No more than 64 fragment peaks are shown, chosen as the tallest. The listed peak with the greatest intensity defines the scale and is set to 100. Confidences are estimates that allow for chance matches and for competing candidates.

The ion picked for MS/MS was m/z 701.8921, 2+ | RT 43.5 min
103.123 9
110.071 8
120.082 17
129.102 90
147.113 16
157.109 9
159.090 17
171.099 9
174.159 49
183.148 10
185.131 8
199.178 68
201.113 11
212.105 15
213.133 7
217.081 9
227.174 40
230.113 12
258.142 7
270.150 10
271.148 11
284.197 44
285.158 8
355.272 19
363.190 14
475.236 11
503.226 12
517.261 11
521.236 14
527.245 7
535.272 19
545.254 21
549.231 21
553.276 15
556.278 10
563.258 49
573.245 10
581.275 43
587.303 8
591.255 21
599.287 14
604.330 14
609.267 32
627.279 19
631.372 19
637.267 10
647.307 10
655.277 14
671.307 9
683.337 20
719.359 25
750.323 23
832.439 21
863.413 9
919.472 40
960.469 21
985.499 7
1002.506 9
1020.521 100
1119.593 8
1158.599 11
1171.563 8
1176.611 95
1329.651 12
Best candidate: LLGVTSIDQLSEK
Posterior probability: 0.99
Monoisotopic mass: 1401.7715 Da
Precursor mass error: -1.3 ppm
Intensity explained: 45%
Backbone bonds with an ion: 9 of 12
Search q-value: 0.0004
Observed mass: 1401.770 Da
Order not fixed by the main ion series: Q9-L10, S11-E12
Ions assigned: y_1-H2O (129.10), y_1 (147.11), a_2 (199.18), b_2 (227.17), y_2-H2O (258.14), b_3 (284.20), y_3 (363.19), y_5-NH3 (587.30), y_5 (604.33), y_6 (719.36), y_7 (832.44), y_8 (919.47), y_9-H2O (1002.51), y_9 (1020.52), y_10 (1119.59), y_11-H2O (1158.60), y_11 (1176.61)

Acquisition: enzyme=trypsin.